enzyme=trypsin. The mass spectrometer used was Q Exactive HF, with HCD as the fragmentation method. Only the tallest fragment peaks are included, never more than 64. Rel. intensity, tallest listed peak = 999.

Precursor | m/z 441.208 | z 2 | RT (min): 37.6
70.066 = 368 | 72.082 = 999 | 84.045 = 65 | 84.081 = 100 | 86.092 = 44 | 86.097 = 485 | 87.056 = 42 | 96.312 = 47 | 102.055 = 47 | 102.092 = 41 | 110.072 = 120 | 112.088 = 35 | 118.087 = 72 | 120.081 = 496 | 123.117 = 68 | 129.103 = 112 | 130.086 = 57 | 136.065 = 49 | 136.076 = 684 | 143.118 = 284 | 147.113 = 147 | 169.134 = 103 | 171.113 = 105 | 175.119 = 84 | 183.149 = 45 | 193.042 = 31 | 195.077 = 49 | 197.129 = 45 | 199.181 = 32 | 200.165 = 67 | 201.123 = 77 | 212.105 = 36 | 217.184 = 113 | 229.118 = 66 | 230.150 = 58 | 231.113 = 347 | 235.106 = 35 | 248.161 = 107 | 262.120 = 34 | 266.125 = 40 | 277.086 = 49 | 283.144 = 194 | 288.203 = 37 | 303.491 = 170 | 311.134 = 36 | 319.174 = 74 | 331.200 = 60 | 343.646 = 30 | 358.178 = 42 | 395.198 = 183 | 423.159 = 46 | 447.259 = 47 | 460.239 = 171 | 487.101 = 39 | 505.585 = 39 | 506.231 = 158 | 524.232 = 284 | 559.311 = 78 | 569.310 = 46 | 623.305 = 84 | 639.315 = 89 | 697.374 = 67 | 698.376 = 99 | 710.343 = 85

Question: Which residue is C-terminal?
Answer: K, lysine.

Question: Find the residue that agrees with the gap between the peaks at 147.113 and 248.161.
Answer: Gap 101.048: threonine (T), residue mass 101.048.

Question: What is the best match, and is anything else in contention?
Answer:
#1 [Gln->pyro-Glu]-QFVEM[Oxidation]TK	0.99

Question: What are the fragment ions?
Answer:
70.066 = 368 [?] | 72.082 = 999 [immonium V] | 84.045 = 65 [a1+] | 84.081 = 100 [immonium K-NH3] | 86.092 = 44 [?] | 86.097 = 485 [?] | 87.056 = 42 [?] | 96.312 = 47 [?] | 102.055 = 47 [immonium E] | 102.092 = 41 [?] | 110.072 = 120 [?] | 112.088 = 35 [?] | 118.087 = 72 [?] | 120.081 = 496 [immonium F] | 123.117 = 68 [?] | 129.103 = 112 [y1-H2O+] | 130.086 = 57 [y1-NH3+] | 136.065 = 49 [?] | 136.076 = 684 [?] | 143.118 = 284 [?] | 147.113 = 147 [y1+] | 169.134 = 103 [?] | 171.113 = 105 [?] | 175.119 = 84 [?] | 183.149 = 45 [?] | 193.042 = 31 [?] | 195.077 = 49 [?] | 197.129 = 45 [?] | 199.181 = 32 [?] | 200.165 = 67 [?] | 201.123 = 77 [?] | 212.105 = 36 [?] | 217.184 = 113 [?] | 229.118 = 66 [?] | 230.150 = 58 [y2-H2O+] | 231.113 = 347 [a2+] | 235.106 = 35 [?] | 248.161 = 107 [y2+] | 262.120 = 34 [?] | 266.125 = 40 [?] | 277.086 = 49 [?] | 283.144 = 194 [?] | 288.203 = 37 [?] | 303.491 = 170 [?] | 311.134 = 36 [?] | 319.174 = 74 [?] | 331.200 = 60 [y3-CH4SO+] | 343.646 = 30 [?] | 358.178 = 42 [b3+] | 395.198 = 183 [y3+] | 423.159 = 46 [?] | 447.259 = 47 [?] | 460.239 = 171 [y4-CH4SO+] | 487.101 = 39 [?] | 505.585 = 39 [?] | 506.231 = 158 [y4-H2O+] | 524.232 = 284 [y4+] | 559.311 = 78 [y5-CH4SO+] | 569.310 = 46 [?] | 623.305 = 84 [y5+] | 639.315 = 89 [?] | 697.374 = 67 [?] | 698.376 = 99 [?] | 710.343 = 85 [?]

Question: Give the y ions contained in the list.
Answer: y1, y2, y3, y4 and y5.

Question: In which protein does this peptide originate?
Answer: Coatomer subunit delta (deltaCOP, Q9W555), residues 20 to 26.